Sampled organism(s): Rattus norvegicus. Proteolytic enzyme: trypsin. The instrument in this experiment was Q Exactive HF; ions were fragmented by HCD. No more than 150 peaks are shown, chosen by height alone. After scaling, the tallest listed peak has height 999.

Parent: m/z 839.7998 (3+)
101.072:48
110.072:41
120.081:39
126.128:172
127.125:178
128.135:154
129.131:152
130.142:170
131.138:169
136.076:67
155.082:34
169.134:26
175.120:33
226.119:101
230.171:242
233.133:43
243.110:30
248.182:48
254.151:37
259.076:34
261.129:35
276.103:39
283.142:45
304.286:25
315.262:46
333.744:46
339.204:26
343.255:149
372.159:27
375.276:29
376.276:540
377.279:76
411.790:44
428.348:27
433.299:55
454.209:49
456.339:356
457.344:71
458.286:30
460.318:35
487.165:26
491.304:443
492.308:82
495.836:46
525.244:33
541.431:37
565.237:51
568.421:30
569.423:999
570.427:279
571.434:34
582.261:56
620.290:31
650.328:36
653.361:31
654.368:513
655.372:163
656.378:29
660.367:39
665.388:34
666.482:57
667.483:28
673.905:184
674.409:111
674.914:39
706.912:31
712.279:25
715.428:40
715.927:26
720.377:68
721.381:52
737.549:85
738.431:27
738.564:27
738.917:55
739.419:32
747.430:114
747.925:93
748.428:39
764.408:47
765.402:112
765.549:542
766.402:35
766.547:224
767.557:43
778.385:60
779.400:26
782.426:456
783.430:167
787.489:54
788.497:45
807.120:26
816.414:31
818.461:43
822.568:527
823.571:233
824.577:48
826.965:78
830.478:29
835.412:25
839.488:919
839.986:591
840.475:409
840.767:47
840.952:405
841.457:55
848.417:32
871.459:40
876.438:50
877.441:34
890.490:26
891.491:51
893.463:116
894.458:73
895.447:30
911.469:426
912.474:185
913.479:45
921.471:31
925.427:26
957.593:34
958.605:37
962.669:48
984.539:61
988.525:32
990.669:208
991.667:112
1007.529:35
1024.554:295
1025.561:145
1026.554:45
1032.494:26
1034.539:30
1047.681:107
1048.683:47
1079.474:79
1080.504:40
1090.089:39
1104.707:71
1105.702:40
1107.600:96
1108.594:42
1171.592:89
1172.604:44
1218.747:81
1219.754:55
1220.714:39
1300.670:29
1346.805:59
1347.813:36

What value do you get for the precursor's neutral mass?
The m/z less the proton mass (1.00728), all multiplied by 3, is 2516.378 Da.

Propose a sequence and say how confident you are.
{"(+229.16)-LILPVGPAGGNQM(+15.99)LEQYDK(+229.16)": "99%"}

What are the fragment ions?
m/z 101.072: Imm-Q
m/z 126.128: reporter ion
m/z 127.125: reporter ion
m/z 128.135: reporter ion
m/z 129.131: reporter ion
m/z 130.142: reporter ion
m/z 131.138: reporter ion
m/z 136.076: Imm-Y
m/z 155.082: GP internal
m/z 226.119: GPA internal
m/z 230.171: intact tag
m/z 233.133: M(+15.99)L-CO internal
m/z 243.110: NQ internal
m/z 254.151: PVG internal
m/z 261.129: M(+15.99)L internal
m/z 276.103: QM(+15.99) internal
m/z 283.142: GPAG internal
m/z 315.262: a1
m/z 343.255: b1
m/z 376.276: y1
m/z 377.279: y1 13C
m/z 428.348: a2
m/z 456.339: b2
m/z 457.344: b2 13C
m/z 491.304: y2
m/z 492.308: y2 13C
m/z 525.244: PAGGNQ internal
m/z 541.431: a3
m/z 569.423: b3
m/z 570.427: b3 13C
m/z 571.434: b3 13C2
m/z 650.328: y8²⁺
m/z 654.368: y3
m/z 655.372: y3 13C
m/z 656.378: y3 13C2
m/z 666.482: b4
m/z 667.483: b4 13C
m/z 737.549: a5
m/z 764.408: y4-H2O
m/z 765.402: y4-NH3
m/z 765.549: b5
m/z 766.402: y4-NH3 13C
m/z 766.547: b5 13C
m/z 767.557: b5 13C2
m/z 782.426: y4
m/z 783.430: y4 13C
m/z 816.414: y13-CH4SO²⁺
m/z 822.568: b6
m/z 823.571: b6 13C
m/z 824.577: b6 13C2
m/z 848.417: y13²⁺
m/z 893.463: y5-H2O
m/z 911.469: y5
m/z 912.474: y5 13C
m/z 913.479: y5 13C2
m/z 962.669: a8
m/z 990.669: b8
m/z 991.667: b8 13C
m/z 1007.529: y6-NH3
m/z 1024.554: y6
m/z 1025.561: y6 13C
m/z 1047.681: b9
m/z 1048.683: b9 13C
m/z 1104.707: b10
m/z 1105.702: b10 13C
m/z 1171.592: y7
m/z 1172.604: y7 13C
m/z 1218.747: b11
m/z 1219.754: b11 13C
m/z 1346.805: b12
m/z 1347.813: b12 13C

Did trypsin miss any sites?
The peptide contains none.

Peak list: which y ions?
y1, y2, y3, y4, y5, y6, y7, y8 and y13.

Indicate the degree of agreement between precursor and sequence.
Computed m/z 839.7978, giving +2.4 ppm error.

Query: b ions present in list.
b1, b2, b3, b4, b5, b6, b8, b9, b10, b11 and b12.